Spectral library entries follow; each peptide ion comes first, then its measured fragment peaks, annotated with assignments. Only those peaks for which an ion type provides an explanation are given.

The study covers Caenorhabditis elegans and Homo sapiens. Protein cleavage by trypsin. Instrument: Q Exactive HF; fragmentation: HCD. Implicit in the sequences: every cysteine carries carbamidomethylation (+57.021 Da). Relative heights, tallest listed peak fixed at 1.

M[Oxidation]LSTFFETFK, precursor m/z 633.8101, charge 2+
102.055|0.242 "imm. E"
120.081|1.000 "imm. F"
129.102|0.469 "y1-H2O"
130.087|0.323 "y1-NH3"
147.113|0.502 "y1"
173.129|0.109 "internal LS-CO"
197.129|0.275 "b2-CH4SO"
201.123|0.351 "internal LS"
233.132|0.907 "a2"
261.127|0.345 "b2"
277.119|0.100 "internal FE"
284.161|0.094 "b3-CH4SO"
294.182|0.180 "y2"
395.231|0.228 "y3"
671.343|0.135 "y5"
818.404|0.114 "y6"
1006.494|0.261 "y8"
Confidence: near certain

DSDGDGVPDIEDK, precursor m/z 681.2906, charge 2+
102.056|0.079 "imm. E"
129.102|0.255 "y1-H2O"
130.086|0.169 "y1-NH3"
147.113|0.296 "y1"
173.056|0.082 "internal DG"
175.072|0.293 "a2"
185.056|0.249 "b2-H2O"
203.066|0.220 "b2"
213.087|0.258 "internal PD"
215.140|0.097 "internal IE-CO"
230.078|0.071 "internal GDG"
243.133|0.154 "internal IE"
262.139|0.168 "y2"
288.083|0.115 "internal DGD"
300.082|0.156 "b3-H2O"
326.171|0.152 "internal PDI"
345.103|0.084 "internal DGDG"
373.172|0.141 "y3-H2O"
391.182|0.152 "y3"
455.216|0.156 "internal PDIE"
504.267|0.208 "y4"
529.151|0.073 "b6-H2O"
570.241|0.186 "internal PDIED"
716.347|1.000 "y6"
872.441|0.157 "y8"
1044.484|0.090 "y10"
Confidence: near certain

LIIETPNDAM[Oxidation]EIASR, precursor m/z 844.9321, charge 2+
175.119|0.272 "y1"
199.181|0.919 "a2"
212.103|0.089 "internal PN"
215.139|0.186 "internal IE-CO"
227.175|1.000 "b2"
243.134|0.351 "internal IE"
326.173|0.146 "internal IET-H2O"
333.188|0.128 "y3"
340.260|0.146 "b3"
344.185|0.186 "internal IET"
446.275|0.084 "y4"
469.305|0.088 "b4"
560.258|0.310 "y10^2+"
610.784|0.152 "y11^2+"
729.394|0.109 "y7-CH4SO"
793.383|0.095 "y7"
1055.511|0.653 "y10-CH4SO"
1119.510|0.571 "y10"
1156.566|0.202 "y11-CH4SO"
1220.557|0.173 "y11"
1349.598|0.160 "y12"
1398.693|0.097 "y13-CH4SO"
1462.687|0.084 "y13"
Confidence: near certain

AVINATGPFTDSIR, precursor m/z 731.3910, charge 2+
120.081|0.190 "imm. F"
143.118|0.589 "a2"
158.092|0.106 "y1-NH3"
171.113|0.748 "b2"
175.119|0.309 "y1"
183.113|0.079 "internal SI-H2O"
185.166|0.127 "internal VI-CO"
186.088|0.171 "internal NA"
201.124|0.214 "internal SI"
213.160|0.109 "internal VI"
228.134|0.501 "internal IN"
284.197|0.220 "b3"
299.171|0.246 "internal INA"
375.235|0.443 "y3"
398.238|0.087 "b4"
418.219|0.086 "y7^2+"
469.277|0.095 "b5"
490.263|0.110 "y4"
591.313|0.130 "y5"
835.432|0.472 "y7"
892.453|0.984 "y8"
993.502|1.000 "y9"
1046.530|0.096 "y10-H2O"
1064.538|0.453 "y10"
1161.559|0.099 "y11-NH3"
1178.581|0.642 "y11"
1291.656|0.137 "y12"
Confidence: near certain